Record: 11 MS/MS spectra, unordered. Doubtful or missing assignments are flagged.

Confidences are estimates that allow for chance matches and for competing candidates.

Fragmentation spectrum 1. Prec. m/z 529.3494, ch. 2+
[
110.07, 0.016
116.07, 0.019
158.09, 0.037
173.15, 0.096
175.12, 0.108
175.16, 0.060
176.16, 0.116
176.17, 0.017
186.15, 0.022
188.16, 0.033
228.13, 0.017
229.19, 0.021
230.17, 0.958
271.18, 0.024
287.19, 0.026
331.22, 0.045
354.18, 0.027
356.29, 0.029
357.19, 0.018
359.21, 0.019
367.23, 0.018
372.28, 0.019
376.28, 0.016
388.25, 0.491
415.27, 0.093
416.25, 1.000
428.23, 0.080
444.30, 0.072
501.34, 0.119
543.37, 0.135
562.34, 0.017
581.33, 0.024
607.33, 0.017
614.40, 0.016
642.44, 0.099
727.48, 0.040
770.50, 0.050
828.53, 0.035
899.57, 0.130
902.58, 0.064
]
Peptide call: [TMT6plex]-TLVVQIR (high)
Fragment matches: 158.09 is y1-NH3; 175.12 is y1; 230.17 is tag ion; 271.18 is y2-NH3; 331.22 is b1; 444.30 is b2; 543.37 is b3; 614.40 is y5; 642.44 is b4; 727.48 is y6; 770.50 is b5

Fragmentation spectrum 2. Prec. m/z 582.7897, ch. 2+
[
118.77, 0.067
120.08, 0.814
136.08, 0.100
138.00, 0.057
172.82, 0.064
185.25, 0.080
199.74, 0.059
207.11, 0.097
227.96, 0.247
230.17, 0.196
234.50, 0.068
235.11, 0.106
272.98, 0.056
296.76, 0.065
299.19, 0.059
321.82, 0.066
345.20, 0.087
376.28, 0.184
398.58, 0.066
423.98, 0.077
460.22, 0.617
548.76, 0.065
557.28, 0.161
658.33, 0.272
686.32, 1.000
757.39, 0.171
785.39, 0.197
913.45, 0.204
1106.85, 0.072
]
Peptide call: not identified

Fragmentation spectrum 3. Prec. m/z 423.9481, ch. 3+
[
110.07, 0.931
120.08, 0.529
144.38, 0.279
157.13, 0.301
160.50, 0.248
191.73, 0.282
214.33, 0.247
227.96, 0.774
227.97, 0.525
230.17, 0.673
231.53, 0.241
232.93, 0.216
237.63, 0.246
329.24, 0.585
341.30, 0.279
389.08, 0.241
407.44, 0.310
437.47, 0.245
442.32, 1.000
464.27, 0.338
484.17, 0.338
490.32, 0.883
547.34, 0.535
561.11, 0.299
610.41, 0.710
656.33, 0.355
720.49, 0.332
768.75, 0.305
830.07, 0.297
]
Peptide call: no reliable match

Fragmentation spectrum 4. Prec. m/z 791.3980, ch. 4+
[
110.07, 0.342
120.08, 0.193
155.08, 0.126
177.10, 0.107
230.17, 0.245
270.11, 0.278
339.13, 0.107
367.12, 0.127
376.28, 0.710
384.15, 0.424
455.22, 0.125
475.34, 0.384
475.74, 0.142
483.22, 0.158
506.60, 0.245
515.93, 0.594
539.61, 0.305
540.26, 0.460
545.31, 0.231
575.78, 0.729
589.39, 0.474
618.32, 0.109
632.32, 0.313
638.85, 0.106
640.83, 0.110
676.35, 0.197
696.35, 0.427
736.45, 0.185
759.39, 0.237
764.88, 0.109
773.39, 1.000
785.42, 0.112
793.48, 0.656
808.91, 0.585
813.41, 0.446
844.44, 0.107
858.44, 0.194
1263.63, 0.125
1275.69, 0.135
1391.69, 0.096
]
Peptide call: none found

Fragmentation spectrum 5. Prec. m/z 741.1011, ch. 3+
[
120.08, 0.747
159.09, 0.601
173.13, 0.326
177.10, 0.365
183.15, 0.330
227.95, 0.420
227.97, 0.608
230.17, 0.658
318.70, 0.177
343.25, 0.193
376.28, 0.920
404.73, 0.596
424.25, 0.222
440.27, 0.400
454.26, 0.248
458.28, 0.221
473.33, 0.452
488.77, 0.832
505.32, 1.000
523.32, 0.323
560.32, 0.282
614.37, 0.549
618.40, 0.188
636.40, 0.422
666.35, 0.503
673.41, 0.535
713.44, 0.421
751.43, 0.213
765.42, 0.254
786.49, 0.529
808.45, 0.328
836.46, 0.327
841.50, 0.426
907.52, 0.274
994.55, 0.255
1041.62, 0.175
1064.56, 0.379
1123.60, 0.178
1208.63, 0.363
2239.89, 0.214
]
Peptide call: [TMT6plex]-LDQK[TMT6plex]GLNRSM[Oxidation]DIK[TMT6plex] (low)
Fragment matches: 230.17 is tag ion; 343.25 is b1; 376.28 is y1; 440.27 is b2-H2O; 458.28 is b2; 488.77 is y6-H2O++; 614.37 is b7++; 751.43 is y4; 994.55 is y6

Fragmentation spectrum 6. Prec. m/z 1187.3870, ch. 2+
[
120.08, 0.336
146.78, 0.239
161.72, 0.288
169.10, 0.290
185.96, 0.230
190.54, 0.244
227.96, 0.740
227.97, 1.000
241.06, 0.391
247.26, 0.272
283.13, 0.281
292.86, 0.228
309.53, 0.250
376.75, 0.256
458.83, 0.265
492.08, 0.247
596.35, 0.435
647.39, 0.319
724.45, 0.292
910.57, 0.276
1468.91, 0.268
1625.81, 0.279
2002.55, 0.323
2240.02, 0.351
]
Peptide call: no peptide assigned

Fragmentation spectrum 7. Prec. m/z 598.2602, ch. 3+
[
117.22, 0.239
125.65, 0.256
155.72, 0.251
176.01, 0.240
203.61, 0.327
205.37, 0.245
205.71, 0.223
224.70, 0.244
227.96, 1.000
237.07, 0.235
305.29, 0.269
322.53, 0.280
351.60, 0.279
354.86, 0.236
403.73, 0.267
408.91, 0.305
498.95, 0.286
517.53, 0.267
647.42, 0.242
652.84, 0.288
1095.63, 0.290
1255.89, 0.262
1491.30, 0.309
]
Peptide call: unassigned

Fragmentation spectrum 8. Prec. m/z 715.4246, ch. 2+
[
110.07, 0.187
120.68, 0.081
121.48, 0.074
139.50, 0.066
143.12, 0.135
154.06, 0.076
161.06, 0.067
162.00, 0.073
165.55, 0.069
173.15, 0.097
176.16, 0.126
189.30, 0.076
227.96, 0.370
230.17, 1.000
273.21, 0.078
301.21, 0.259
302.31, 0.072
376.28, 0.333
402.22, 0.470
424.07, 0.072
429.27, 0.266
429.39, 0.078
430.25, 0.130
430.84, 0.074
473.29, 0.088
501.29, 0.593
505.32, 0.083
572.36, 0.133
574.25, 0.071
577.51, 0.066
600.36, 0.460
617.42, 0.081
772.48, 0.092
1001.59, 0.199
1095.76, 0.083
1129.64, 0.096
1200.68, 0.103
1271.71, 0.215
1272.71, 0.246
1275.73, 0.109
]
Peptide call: [TMT6plex]-AQQTPEGLK[TMT6plex] (low)
Fragment matches: 230.17 is tag ion; 273.21 is a1; 301.21 is b1; 376.28 is y1; 429.27 is b2; 772.48 is y5; 1001.59 is y7; 1129.64 is y8

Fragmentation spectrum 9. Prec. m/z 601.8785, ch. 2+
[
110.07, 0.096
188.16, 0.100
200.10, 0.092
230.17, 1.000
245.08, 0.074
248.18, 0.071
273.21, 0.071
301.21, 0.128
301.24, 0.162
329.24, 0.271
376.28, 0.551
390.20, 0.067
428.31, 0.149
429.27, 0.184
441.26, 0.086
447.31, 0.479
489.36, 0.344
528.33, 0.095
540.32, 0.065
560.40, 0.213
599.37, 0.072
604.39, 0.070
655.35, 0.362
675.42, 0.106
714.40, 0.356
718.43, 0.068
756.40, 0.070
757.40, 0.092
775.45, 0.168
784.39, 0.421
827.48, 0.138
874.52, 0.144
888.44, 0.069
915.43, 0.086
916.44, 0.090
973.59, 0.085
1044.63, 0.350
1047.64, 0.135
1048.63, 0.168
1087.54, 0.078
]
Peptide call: [TMT6plex]-AQVADLK[TMT6plex] (high)
Fragment matches: 230.17 is tag ion; 273.21 is a1; 301.21 is b1; 376.28 is y1; 429.27 is b2; 489.36 is y2; 528.33 is b3; 599.37 is b4; 604.39 is y3; 675.42 is y4; 714.40 is b5; 827.48 is b6

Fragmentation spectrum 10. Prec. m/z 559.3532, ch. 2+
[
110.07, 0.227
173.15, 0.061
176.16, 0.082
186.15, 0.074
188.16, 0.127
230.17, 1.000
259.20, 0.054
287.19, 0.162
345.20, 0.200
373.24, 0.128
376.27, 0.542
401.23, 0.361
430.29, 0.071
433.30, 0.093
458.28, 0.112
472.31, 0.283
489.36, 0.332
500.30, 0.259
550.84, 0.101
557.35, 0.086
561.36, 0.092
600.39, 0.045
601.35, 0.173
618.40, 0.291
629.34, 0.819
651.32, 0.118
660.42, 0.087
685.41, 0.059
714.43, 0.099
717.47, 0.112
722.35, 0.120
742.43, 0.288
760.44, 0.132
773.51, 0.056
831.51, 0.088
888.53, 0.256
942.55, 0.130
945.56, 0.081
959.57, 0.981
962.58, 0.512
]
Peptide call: not identified

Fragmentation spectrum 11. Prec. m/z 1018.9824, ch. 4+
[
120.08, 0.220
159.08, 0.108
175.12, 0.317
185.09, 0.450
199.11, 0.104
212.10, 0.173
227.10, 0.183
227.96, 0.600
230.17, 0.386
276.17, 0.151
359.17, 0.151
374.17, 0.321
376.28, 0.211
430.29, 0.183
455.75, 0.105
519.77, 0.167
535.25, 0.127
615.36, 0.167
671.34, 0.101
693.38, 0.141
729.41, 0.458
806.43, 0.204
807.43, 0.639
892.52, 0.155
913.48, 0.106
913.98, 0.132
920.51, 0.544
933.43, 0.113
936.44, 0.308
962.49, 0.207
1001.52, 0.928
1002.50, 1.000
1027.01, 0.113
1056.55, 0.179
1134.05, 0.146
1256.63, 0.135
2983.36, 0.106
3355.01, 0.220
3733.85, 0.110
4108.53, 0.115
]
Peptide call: not identified

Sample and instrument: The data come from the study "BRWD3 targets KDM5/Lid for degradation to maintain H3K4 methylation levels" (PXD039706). Source organism: Drosophila melanogaster. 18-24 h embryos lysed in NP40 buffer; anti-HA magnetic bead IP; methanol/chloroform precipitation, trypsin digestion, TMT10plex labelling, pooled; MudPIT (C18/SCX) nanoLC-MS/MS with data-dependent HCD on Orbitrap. Sample details: material: embryos; time: 18-24 h after egg laying; extract: anti-HA immunoprecipitation; mixed conditions: BRWD3-HA IP and Oregon-R control IP, 3 replicates each. Cleavage enzyme: trypsin. Spectra were acquired by HCD fragmentation; the instrument was Orbitrap Fusion.